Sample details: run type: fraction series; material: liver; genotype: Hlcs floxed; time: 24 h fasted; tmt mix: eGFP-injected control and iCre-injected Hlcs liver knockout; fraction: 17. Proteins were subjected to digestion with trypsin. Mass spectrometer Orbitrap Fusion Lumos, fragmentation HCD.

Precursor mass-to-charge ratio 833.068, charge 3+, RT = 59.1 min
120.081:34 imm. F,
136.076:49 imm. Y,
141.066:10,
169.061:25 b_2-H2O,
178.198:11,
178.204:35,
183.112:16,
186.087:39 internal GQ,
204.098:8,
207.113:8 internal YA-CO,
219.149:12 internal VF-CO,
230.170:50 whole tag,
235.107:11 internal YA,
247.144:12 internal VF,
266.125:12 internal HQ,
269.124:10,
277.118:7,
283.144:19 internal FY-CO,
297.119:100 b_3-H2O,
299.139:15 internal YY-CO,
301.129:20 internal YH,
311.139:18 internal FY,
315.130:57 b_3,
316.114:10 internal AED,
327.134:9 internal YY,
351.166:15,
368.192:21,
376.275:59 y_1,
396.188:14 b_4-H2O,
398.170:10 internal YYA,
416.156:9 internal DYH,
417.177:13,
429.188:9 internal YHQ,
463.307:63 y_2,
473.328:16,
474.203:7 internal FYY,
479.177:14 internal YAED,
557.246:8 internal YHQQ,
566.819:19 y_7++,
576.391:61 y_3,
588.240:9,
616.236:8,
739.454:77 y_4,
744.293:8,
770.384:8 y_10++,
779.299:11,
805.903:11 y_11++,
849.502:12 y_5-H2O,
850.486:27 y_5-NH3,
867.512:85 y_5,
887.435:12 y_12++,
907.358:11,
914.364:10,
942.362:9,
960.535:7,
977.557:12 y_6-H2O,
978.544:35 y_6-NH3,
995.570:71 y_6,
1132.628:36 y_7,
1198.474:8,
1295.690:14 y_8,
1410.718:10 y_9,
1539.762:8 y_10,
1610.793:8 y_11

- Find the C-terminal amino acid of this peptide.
  Lysine [K].

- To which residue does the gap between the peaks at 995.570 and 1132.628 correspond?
  Gap of 137.058 observed, consistent with residue mass 137.059 for histidine (H).

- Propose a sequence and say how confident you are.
  EGQVFYYAEDYHQQYLSK(tmt)
Confidence: confident

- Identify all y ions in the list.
  y1, y2, y3, y4, y5, y6, y7, y8, y9, y10, y11 and y12.

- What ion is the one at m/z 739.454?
  The m/z 739.454 peak is y_4, meaning the last 4 residues (YLSK), charge 1+.

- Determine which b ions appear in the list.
  b3.

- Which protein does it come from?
  Mitochondrial peptide methionine sulfoxide reductase (Msra, Q9D6Y7), residues 195 to 212.